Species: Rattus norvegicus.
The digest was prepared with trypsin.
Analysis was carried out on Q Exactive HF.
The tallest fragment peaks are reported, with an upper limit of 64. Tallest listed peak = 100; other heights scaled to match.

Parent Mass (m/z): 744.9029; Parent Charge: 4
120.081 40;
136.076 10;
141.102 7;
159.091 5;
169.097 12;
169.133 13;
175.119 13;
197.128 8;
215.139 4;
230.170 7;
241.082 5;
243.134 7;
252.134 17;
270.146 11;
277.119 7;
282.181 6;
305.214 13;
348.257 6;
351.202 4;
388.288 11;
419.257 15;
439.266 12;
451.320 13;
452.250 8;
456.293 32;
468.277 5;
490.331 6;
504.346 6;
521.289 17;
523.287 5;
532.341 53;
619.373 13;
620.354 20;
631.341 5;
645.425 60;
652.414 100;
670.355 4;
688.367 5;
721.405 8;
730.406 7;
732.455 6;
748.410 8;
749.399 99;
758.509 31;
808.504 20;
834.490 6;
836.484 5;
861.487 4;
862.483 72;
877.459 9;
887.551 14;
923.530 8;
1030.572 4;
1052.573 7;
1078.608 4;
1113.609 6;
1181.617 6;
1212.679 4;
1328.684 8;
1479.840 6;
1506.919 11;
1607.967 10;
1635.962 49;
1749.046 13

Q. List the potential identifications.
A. [+304.2071]-SEVEIPATVTAFVFEEDGVPVPALR [confident, 99%]

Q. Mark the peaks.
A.
  120.081 immonium F
  141.102 int PA-CO
  169.097 int PA
  169.133 int VP-CO
  175.119 y1
  197.128 int VP
  215.139 int EI-CO
  243.134 int EI
  252.134 int PAT-H2O
  270.146 int PAT
  277.119 int FE
  282.181 int IPA
  305.214 intact tag
  439.266 y4-NH3
  456.293 y4
  521.289 b2
  620.354 b3
  652.414 y6
  721.405 a4
  749.399 b4
  808.504 y8
  834.490 a5
  862.483 b5
  923.530 y9
  1030.572 b7
  1052.573 y10
  1113.609 b8-H2O
  1181.617 y11
  1212.679 b9-H2O
  1328.684 y12